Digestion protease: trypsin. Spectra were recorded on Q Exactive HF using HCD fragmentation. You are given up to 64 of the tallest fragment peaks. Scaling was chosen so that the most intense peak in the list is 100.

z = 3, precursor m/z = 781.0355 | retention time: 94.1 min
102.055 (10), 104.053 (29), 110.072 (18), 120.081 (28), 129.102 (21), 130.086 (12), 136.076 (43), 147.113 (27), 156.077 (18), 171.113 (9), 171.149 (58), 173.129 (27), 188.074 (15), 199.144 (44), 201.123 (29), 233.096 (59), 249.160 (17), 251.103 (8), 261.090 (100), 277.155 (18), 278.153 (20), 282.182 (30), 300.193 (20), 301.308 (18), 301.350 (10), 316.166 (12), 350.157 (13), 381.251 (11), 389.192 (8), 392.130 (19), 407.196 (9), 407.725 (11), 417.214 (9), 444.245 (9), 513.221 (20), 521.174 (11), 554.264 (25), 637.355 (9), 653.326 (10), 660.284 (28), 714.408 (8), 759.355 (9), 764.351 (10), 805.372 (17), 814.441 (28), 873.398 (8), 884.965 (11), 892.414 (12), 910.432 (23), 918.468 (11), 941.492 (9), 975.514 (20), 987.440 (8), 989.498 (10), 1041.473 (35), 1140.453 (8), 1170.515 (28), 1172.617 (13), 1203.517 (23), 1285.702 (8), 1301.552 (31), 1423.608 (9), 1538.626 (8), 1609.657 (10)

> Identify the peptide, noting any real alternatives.
1. VVTVFSVADGYSENNVFYGHH, confident, 99%

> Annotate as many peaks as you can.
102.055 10 imm(E)
104.053 29 none
110.072 18 imm(H)
120.081 28 imm(F)
129.102 21 none
130.086 12 none
136.076 43 imm(Y)
147.113 27 none
156.077 18 y1
171.113 9 none
171.149 58 a2
173.129 27 none
188.074 15 none
199.144 44 b2
201.123 29 none
233.096 59 none
249.160 17 none
251.103 8 none
261.090 100 none
277.155 18 none
278.153 20 none
282.182 30 b3-H2O
300.193 20 b3
301.308 18 none
301.350 10 none
316.166 12 none
350.157 13 y3
381.251 11 b4-H2O
389.192 8 none
392.130 19 none
407.196 9 none
407.725 11 none
417.214 9 none
444.245 9 none
513.221 20 y4
521.174 11 none
554.264 25 none
637.355 9 none
653.326 10 none
660.284 28 y5
714.408 8 none
759.355 9 y6
764.351 10 none
805.372 17 none
814.441 28 none
873.398 8 y7
884.965 11 none
892.414 12 none
910.432 23 none
918.468 11 none
941.492 9 none
975.514 20 b10
987.440 8 y8
989.498 10 none
1041.473 35 none
1140.453 8 none
1170.515 28 none
1172.617 13 none
1203.517 23 y10
1285.702 8 none
1301.552 31 none
1423.608 9 y12
1538.626 8 y13
1609.657 10 y14

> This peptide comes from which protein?
WD repeat-containing protein 1 (Wdr1, O88342), residues 512 to 532.